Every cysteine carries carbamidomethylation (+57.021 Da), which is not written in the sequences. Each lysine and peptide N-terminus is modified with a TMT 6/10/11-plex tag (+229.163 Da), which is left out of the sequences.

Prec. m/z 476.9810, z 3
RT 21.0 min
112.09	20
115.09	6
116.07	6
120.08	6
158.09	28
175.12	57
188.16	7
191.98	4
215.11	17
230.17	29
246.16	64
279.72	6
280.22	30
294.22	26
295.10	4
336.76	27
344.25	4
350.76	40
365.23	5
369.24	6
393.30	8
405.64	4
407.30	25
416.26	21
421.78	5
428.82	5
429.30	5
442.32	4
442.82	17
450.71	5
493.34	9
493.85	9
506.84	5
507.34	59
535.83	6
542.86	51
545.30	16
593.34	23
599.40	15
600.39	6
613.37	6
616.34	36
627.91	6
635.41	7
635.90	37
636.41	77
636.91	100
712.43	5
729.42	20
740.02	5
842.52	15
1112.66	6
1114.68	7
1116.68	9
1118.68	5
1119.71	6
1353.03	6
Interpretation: KLIAEALGR, 99%
Modifications: only the fixed ones
Explained intensity: 48%
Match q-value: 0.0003
Protein match: Lysine--tRNA ligase (lysS, A0A3T1CHJ9)
Protein's organism: Qipengyuania flava
Measured neutral mass: 1427.921 Da
Ion assignments: 507.34 (b5++) | 175.12 (y1) | 542.86 (b6++) | 350.76 (b2++) | 616.34 (y6) | 230.17 (whole tag) | 158.09 (y1-NH3) | 294.22 (b1++) | 407.30 (b3++) | 416.26 (y4) | 729.42 (y7) | 112.09 (imm R-NH3) | 215.11 (y2-NH3) | 442.82 (b4++) | 545.30 (y5) | 842.52 (y8) | 599.40 (b7++) | 627.91 (b8++)

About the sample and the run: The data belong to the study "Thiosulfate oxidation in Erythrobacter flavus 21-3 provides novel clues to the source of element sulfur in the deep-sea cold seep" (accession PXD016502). In terms of species, the sample is from Qipengyuania flava. Recorded for this sample: strain: 21-3; genome: CP032228; material: cells; genotype: wild type; medium: 2216E marine broth in artificial seawater. Cleaved with trypsin. Mass spectrometer Q Exactive Plus, fragmentation HCD.